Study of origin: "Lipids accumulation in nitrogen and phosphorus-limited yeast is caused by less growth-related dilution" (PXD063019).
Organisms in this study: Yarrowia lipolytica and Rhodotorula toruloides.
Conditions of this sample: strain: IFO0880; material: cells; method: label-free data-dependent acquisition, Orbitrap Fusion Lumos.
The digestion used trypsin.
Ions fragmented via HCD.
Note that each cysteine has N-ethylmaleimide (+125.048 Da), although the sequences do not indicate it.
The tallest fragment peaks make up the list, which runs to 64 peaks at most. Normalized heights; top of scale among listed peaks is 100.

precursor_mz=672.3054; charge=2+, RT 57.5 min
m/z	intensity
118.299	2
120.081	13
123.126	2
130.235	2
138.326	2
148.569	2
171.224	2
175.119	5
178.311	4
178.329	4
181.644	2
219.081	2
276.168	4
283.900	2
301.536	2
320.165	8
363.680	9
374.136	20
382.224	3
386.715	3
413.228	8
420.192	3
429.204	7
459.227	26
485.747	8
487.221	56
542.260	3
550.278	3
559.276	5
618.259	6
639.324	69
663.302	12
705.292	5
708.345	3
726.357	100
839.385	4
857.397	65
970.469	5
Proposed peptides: {"[-17.0265]-QDFLMSPEHTR": "very high, 99%"}
Formula: C58H86N16O19S
Calculated mass: 1342.5976 Da
Precursor error: -1.0 ppm
Share of listed intensity explained: 93%
Bonds covered: 8 of 10
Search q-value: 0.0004
Measured neutral mass: 1342.596 Da
Order not fixed by the main ion series: Q1-D2, P7-E8
Assignments: 120.081 F immonium | 175.119 y1 | 219.081 internal-MS | 276.168 y2 | 320.165 y5²⁺ | 363.680 y6²⁺ | 374.136 b3 | 413.228 y3 | 420.192 y7-H2O²⁺ | 429.204 y7²⁺ | 459.227 a4 | 485.747 y8²⁺ | 487.221 b4 | 550.278 y9-H2O²⁺ | 559.276 y9²⁺ | 618.259 b5 | 639.324 y5 | 663.302 p-H2O²⁺ | 705.292 b6 | 708.345 y6-H2O | 726.357 y6 | 839.385 y7-H2O | 857.397 y7 | 970.469 y8